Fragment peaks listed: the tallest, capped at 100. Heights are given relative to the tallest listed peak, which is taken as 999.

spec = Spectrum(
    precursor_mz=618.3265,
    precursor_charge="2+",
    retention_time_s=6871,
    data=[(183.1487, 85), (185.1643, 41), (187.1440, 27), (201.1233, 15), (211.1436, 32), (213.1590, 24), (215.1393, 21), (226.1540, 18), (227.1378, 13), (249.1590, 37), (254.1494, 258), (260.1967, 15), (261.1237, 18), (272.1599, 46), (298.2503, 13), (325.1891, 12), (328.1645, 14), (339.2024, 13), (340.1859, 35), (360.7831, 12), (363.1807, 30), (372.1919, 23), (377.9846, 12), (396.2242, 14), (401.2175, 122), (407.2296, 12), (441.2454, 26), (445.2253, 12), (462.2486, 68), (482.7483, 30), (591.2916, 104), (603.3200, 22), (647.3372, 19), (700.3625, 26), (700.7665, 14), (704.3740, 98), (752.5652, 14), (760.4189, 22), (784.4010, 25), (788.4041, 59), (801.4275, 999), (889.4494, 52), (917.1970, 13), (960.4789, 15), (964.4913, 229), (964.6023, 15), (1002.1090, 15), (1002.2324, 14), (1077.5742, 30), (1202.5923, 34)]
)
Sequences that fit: {"GTIYPIEVGMR": "99%"}
Calculated monoisotopic mass: 1234.6380 Da
Bond coverage: 7 of 10
Measured neutral mass: 1234.638 Da
Order taken from the database: G1-T2, G9-R11
Peak identities: 183.15 int. PI-CO | 187.14 int. TI-CO | 211.14 int. PI | 215.14 int. TI | 254.15 b3-H2O | 261.12 int. YP | 272.16 b3 | 340.19 int. PIE | 363.18 y3 | 401.22 y7++ | 445.23 y4-NH3 | 462.25 y4 | 482.75 y8++ | 591.29 y5 | 704.37 y6 | 784.40 y7-NH3 | 801.43 y7 | 964.49 y8 | 1077.57 y9

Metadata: organism=Chlorobaculum tepidum TLS. Conditions of this sample: material: whole cell lysate; time: 20 hours post incubation. Digestion: trypsin. Fragmentation method: HCD.